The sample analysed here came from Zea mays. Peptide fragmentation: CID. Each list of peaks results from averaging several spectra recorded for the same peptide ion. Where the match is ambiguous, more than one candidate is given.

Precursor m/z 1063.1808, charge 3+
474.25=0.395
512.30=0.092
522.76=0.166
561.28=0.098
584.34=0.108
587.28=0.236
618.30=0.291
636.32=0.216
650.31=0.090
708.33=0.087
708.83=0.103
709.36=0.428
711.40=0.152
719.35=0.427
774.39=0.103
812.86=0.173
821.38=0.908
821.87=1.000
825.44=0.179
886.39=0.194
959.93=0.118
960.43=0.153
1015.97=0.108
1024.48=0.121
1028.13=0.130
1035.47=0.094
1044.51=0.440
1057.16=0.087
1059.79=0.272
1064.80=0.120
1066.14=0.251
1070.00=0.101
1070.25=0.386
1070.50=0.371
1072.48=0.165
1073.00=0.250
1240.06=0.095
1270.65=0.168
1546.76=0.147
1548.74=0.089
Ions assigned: 474.25: y4, 561.28: y5 +S, 618.30: y6 +G, 719.35: y7 +T, 1044.51: y10 +PEV, 522.76: y10^2+, 587.28: y11^2+ +E, 708.33: y14^2+ +GGQ, 821.38: y16^2+ +PE, 1015.97: y19^2+ +IFE, 512.30: b5, 711.40: b7 +AQ, 825.44: b8 +N, 1270.65: b13, 1546.76: b15 +FE, 812.86: y16-17^2+, 1057.16: precursor-18^3+, 708.83: y14^2+ isotope, 821.87: y16^2+ isotope
Proposed peptides: {"IVEGIAQNTSGSIFEPEGGQEPEVTGSPTEK": "90%"}
Mods: none | Molecular formula: C136H215N35O53